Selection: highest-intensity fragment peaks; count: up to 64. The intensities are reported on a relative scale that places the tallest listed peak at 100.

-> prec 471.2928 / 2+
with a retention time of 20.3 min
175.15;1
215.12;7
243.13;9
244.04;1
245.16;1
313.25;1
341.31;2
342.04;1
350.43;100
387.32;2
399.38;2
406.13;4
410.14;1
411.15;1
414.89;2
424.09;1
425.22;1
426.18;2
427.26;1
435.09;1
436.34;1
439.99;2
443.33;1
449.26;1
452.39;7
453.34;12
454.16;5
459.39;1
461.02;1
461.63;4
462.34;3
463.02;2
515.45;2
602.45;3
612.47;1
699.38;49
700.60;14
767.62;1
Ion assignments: 387.32 -> y3 | 515.45 -> y4 | 602.45 -> y5 | 699.38 -> y6 | 350.43 -> y6 2+ | 414.89 -> y7 2+ | 243.13 -> b2 | 341.31 -> y6-H2O 2+ | 215.12 -> a2 | 462.34 -> prec-H2O 2+
Proposed sequence: LEPSKLVR [99%]
PTMs: none | Molecular formula: C42H76N12O12 | Error: +0.5 ppm | Explained intensity: 70% | Bond coverage: 5 of 7 | From protein: Macrophage colony-stimulating factor 1 receptor (Csf1r, P09581) | Species: Mus musculus | Measured neutral mass: 940.571 Da | Order not fixed by the main ion series: L6-R8

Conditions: Sample species: Mus musculus. Sample conditions: run type: fraction series; material: bone marrow-derived macrophage conditioned medium; medium: serum-free medium; time: 24 hours culture; extract: SDS-PAGE gel slices, in-gel trypsin digest. The digest was prepared with trypsin. Which instrument? LTQ Orbitrap. The fragment scans are low resolution (about ±0.5 m/z).